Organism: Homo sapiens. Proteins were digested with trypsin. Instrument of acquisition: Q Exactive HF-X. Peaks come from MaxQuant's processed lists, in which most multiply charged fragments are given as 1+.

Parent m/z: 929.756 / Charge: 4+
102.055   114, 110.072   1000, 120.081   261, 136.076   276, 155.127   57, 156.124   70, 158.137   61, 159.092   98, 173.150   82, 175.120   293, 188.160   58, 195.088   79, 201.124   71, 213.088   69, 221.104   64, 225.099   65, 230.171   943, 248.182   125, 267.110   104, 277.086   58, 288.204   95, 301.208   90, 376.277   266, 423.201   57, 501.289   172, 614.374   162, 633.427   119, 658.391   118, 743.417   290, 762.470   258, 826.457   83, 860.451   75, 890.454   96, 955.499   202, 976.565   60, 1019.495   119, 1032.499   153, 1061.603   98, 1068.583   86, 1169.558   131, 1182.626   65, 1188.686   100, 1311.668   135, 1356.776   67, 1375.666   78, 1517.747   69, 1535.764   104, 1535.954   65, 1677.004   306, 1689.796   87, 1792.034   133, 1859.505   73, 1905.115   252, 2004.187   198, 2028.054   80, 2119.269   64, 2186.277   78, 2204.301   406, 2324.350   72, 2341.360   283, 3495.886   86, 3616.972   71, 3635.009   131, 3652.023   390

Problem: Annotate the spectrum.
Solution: 376.28 y1, 633.43 y3, 762.47 y4, 976.57 y6, 1677.00 y10, 1792.03 y11, 1905.12 y12, 2004.19 y13, 2204.30 y15, 2341.36 y16, 301.21 b1, 501.29 b3, 614.37 b4, 743.42 b5, 890.45 b6, 1019.50 b7, 1375.67 b10, 2186.28 y15-18, 2324.35 y16-17, 826.46 b6-64, 955.50 b7-64, 1068.58 b8-64, 1182.63 b9-64, 1311.67 b10-64, 1535.76 b12-64, 201.12 internal SL, 225.10 internal HS, 267.11 internal EH, 277.09 internal EM[Oxidation], 102.06 Imm-E, 110.07 Imm-H, 230.17 tag ion

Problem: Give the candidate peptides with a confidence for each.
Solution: [TMT6plex]-AAELEM[Oxidation]ELNEHSLVIDTLK[TMT6plex]EVDETRK[TMT6plex] (prob. 99%)

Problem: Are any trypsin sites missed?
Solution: 2 in total, after K19 and R25.

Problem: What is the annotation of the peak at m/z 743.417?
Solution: m/z: 743.417 | Ion: b5 | Description: the first 5 residues (AAELE), charge 1+